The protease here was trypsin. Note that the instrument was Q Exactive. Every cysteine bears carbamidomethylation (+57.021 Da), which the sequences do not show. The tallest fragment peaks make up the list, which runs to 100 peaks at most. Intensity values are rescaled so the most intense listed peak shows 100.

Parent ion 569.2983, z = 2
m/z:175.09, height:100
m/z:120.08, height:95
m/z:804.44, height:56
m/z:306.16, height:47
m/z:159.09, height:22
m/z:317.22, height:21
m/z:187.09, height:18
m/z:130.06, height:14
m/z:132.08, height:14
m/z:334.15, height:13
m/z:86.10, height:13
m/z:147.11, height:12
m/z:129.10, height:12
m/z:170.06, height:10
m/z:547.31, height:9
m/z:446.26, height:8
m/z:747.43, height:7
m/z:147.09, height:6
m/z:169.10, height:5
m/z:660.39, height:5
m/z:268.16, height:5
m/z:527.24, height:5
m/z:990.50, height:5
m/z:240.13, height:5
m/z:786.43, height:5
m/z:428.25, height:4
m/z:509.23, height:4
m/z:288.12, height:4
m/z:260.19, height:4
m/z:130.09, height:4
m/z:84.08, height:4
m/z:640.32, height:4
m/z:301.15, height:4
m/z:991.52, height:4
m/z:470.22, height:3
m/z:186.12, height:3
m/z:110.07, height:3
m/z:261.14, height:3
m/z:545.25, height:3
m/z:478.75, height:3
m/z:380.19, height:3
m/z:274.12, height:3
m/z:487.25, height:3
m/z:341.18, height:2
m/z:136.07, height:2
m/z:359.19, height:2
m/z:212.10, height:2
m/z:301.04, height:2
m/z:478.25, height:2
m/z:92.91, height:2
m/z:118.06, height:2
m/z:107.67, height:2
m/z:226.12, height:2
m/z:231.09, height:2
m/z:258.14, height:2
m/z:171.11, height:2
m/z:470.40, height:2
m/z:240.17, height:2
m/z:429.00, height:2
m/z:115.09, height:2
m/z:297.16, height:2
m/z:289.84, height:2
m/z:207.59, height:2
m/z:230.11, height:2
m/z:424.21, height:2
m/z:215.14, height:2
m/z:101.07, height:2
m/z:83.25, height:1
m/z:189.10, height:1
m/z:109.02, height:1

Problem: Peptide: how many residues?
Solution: The peptide is 10 residues long.

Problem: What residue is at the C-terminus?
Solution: Lysine, symbol K.

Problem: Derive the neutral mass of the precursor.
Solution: Taking the proton mass 1.00728 off the m/z and then multiplying by 2 gives 1136.582 Da.

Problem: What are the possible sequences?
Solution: FWGSLTEGLK (0.99)

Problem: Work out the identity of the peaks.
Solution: y1 147.11 | y2 260.19 | y3 317.22 | y4 446.26 | y5 547.31 | y6 660.39 | y7 747.43 | y8 804.44 | b2 334.15 | y1-H2O 129.10 | y1-NH3 130.09 | y4-H2O 428.25 | y8-H2O 786.43 | y9-NH3²⁺ 487.25 | a2 306.16 | internal GL 171.11 | internal LT 215.14 | internal TE 231.09 | internal TEG 288.12 | internal GSLT 359.19 | imm(K-NH3) 84.08 | imm(L/I) 86.10 | imm(F) 120.08 | imm(W) 159.09

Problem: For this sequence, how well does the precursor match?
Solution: By calculation the m/z is 569.3006, which means an error of -4.0 ppm.